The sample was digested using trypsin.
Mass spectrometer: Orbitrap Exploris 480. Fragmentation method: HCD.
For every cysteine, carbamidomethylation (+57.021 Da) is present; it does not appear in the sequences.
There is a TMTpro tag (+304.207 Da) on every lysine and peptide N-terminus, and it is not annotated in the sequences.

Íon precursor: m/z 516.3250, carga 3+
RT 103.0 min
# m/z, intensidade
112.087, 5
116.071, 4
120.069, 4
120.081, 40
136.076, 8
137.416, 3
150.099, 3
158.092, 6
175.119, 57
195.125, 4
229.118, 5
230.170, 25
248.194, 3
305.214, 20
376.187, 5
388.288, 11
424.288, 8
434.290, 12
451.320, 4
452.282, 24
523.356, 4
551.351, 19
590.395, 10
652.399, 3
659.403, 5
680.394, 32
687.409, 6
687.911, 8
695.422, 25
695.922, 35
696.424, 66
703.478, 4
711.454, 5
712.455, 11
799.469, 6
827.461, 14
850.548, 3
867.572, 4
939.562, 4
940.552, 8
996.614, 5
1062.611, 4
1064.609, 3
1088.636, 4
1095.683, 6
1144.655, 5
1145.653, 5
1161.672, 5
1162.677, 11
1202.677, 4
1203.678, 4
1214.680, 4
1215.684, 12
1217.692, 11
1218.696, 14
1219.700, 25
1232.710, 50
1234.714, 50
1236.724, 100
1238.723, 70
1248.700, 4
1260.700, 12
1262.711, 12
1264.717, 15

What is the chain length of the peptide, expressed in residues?
The peptide has 7 residues.

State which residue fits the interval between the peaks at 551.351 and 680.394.
The step is 129.043; glutamate (E) has residue mass 129.043 and matches it.

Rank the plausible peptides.
  FVEFLKR (0.99)

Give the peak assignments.
| m/z | ion |
|---|---|
| 112.087 | imm. R-NH3 |
| 120.081 | imm. F |
| 158.092 | y1-NH3 |
| 175.119 | y1 |
| 305.214 | whole tag |
| 376.187 | int. VEF |
| 424.288 | a1 |
| 434.290 | y4++ |
| 452.282 | b1 |
| 523.356 | a2 |
| 551.351 | b2 |
| 590.395 | y2-NH3 |
| 652.399 | a3 |
| 680.394 | b3 |
| 703.478 | y3-NH3 |
| 799.469 | a4 |
| 827.461 | b4 |
| 850.548 | y4-NH3 |
| 867.572 | y4 |
| 940.552 | b5 |
| 996.614 | y5 |
| 1095.683 | y6 |

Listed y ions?
y1, y4, y5 and y6.

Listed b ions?
b1, b2, b3, b4 and b5.

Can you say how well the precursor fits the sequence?
Calculated m/z: 516.3249; error: +0.2 ppm.